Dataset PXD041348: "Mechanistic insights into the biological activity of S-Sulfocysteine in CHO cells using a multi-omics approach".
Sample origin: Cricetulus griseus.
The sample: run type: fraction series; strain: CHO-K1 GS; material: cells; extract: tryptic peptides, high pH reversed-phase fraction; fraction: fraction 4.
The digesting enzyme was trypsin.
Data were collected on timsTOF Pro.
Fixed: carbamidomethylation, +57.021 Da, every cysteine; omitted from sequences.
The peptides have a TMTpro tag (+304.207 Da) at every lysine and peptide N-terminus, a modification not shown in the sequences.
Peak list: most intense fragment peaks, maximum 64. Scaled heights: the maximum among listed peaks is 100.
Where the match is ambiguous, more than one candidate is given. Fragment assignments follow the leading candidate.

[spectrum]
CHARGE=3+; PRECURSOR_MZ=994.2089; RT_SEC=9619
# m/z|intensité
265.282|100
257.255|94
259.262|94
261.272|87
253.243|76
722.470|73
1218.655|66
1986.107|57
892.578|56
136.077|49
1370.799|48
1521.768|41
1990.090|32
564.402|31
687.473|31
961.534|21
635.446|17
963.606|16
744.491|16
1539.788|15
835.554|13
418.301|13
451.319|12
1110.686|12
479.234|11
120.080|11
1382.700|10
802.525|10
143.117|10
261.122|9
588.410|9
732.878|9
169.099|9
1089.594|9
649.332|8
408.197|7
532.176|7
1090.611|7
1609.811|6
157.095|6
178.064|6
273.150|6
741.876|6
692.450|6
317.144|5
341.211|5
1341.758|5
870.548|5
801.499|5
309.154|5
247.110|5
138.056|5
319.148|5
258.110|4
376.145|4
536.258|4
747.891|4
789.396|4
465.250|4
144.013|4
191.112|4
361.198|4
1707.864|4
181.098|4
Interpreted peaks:
ion	m/z
y(1) +K	451.32
y(2) +L	564.40
y(3) +A	635.45
y(4) +S	722.47
y(5) +I	835.55
y(6) +G	892.58
y(7) +A	963.61
y(8) +F	1110.69
y(10) +PY	1370.80
b(1) +I	418.30
b(3) +GI	588.41
b(4) +V	687.47
b(5) +G	744.49
b(7) +GC	961.53
b(8) +Q	1089.59
b(9) +E	1218.66
b(12) +YTG	1539.79
b(14) +AP	1707.86
b(12)-H2O	1521.77
internal VG	157.10
internal QE	258.11
internal PY	261.12
internal PYFAGI	649.33
imm. F	120.08
imm. Y	136.08
Suggested sequence: IGIVGGCQEYTGAPYFAGISALK (confidence 99%)
Chemical formula: C124[13C]14H216N28[15N]4O38S
Calculated monoisotopic mass: 2979.6025 Da
Precursor error: +0.8 ppm
Explained intensity: 45%
Bonds covered: 18 of 22
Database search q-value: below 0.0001
Organism: Cricetulus griseus
Order not shown by the fragments: G2-I3, G6-C7, Y10-G12